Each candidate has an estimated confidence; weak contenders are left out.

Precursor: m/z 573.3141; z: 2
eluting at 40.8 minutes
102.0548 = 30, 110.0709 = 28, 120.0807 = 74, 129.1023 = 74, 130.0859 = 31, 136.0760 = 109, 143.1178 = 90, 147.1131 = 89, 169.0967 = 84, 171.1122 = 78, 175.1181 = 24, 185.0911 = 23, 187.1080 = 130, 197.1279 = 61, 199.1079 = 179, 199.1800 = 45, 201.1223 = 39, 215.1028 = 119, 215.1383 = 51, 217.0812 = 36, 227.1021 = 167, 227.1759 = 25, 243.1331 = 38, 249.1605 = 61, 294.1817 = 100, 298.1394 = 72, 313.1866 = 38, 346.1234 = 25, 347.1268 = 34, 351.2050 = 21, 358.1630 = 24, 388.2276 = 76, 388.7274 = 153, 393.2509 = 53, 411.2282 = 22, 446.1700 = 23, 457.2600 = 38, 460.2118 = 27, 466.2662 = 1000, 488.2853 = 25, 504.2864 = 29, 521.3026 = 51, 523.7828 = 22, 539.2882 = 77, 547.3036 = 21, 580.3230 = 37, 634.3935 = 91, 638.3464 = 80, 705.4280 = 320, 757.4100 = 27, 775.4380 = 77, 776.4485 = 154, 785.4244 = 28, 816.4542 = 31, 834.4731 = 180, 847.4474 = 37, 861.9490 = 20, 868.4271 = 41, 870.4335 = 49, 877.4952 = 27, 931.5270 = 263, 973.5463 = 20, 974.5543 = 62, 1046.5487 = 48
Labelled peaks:
102.0548: E immonium
120.0807: F immonium
129.1023: y1-H2O
130.0859: y1-NH3
147.1131: y1
187.1080: a2
199.1079: int. PE-CO
215.1028: b2
227.1021: int. PE
294.1817: y2
298.1394: int. PEA
313.1866: int. ALQ
393.2509: y3
457.2600: y8-H2O++
466.2662: y8++
488.2853: int. LQVF
504.2864: y4-NH3
523.7828: y9++
634.3935: y5
705.4280: y6
834.4731: y7
931.5270: y8
1046.5487: y9
Best match: VDPEALQVFK (99%)
Modified residues: none
Elemental formula: C53H84N12O16
Precursor error: +0.7 ppm
Backbone bonds with an ion: 8 of 9
Residues whose order the peaks leave open: L6-Q7

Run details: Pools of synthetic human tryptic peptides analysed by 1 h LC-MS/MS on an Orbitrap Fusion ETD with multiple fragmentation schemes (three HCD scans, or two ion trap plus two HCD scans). The sample: run type: standard. The fragmentation method was HCD. These are synthetic peptides, not a digest.